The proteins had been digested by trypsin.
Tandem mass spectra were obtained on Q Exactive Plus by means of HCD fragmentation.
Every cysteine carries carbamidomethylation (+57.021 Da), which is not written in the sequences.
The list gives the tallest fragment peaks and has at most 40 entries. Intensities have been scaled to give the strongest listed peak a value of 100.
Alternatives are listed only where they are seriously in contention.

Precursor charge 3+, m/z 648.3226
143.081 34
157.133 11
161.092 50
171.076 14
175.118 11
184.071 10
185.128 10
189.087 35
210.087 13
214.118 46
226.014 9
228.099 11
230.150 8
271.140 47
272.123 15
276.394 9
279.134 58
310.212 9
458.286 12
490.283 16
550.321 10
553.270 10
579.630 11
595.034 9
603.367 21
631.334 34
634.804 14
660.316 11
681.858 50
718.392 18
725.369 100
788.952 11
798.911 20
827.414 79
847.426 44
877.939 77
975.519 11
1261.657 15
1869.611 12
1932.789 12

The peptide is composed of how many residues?
19 residues in total.

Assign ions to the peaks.
* 175.12 = y1
* 490.28 = y4
* 603.37 = y5
* 718.39 = y6
* 847.43 = y7
* 975.52 = y8
* 1261.66 = y12
* 631.33 = y12²⁺
* 681.86 = y13²⁺
* 725.37 = y14²⁺
* 798.91 = y15²⁺
* 827.41 = y16²⁺
* 877.94 = y17²⁺
* 189.09 = b2
* 171.08 = b2-H2O
* 272.12 = b3-H2O
* 161.09 = a2
* 157.13 = int. IA-CO
* 185.13 = int. IA
* 230.15 = int. TK

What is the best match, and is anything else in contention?
TSTGFSTGGATKEDIALMR, probability 0.99

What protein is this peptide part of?
Deoxyribose-phosphate aldolase (deoC, P39121, Bacillus subtilis), residues 153 to 171.